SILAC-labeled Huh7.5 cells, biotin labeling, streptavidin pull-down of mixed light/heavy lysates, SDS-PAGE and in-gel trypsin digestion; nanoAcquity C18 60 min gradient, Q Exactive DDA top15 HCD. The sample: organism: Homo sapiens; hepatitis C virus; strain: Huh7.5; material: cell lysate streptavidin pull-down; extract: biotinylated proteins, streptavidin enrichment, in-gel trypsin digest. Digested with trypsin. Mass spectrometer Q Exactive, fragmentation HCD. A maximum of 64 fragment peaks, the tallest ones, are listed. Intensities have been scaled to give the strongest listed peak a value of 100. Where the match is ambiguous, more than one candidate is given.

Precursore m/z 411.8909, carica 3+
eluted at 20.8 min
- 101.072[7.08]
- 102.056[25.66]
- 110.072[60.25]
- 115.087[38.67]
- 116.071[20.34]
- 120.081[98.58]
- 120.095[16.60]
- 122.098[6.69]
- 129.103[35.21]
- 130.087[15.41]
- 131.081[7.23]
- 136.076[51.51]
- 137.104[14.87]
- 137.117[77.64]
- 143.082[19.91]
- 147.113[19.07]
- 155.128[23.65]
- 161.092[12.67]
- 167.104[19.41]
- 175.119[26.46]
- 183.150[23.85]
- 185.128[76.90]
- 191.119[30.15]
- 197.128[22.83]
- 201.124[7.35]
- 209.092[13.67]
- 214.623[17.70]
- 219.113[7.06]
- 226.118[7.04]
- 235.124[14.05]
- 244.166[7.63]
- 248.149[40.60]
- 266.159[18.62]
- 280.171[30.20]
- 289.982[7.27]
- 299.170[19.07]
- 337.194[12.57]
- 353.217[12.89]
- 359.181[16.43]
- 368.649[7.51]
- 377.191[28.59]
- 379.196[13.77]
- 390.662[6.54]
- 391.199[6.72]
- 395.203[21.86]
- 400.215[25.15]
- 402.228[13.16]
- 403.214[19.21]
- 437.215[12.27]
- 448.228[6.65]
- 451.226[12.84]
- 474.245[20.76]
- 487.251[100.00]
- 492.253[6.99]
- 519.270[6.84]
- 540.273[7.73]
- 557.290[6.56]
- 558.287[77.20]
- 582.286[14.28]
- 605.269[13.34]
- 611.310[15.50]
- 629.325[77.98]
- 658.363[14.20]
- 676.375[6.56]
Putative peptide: EK(+8)EPIAASTNR(+10)
Posterior probability: 0.99
Not ruled out: none found
Calculated monoisotopic mass: 1232.6480 Da | Mass error: +2.3 ppm | Intensity explained: 40% | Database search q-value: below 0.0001 | Protein match: Spectrin alpha chain, non-erythrocytic 1 (SPTAN1, Q13813) | Position in protein: 802-812
Fragment ions: 102.056 is a1, 185.128 is y1, 235.124 is y4-H2O 2+, 248.149 is b2-H2O, 266.159 is b2, 299.170 is y2, 353.217 is internal PIAA, 377.191 is b3-H2O, 395.203 is b3, 400.215 is y3, 474.245 is b4-H2O, 487.251 is y4, 492.253 is b4, 540.273 is y5-H2O, 558.287 is y5, 611.310 is y6-H2O, 629.325 is y6, 658.363 is b6-H2O, 676.375 is b6